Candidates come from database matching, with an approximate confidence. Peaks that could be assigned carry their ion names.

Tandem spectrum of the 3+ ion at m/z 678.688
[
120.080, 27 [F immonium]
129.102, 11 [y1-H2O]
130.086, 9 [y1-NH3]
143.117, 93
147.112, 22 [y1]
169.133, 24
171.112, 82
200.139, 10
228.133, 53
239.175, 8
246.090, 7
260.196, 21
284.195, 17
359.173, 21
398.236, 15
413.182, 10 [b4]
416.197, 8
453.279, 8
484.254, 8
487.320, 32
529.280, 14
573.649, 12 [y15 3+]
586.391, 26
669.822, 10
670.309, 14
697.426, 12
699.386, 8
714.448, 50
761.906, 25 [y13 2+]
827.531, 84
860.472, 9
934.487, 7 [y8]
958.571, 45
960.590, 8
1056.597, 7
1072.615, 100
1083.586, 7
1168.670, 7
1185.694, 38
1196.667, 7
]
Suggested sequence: (pyro)-QGFPVFNTLIHANHITNK [weak]

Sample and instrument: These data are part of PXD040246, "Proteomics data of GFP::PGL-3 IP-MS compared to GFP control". The biological material was derived from Caenorhabditis elegans. Conditions of this sample: material: embryos; treatment: heat stress (26 °C); extract: GFP-Trap immunoprecipitation. Digest: trypsin. Fragmentation: HCD; instrument: Orbitrap Exploris 480.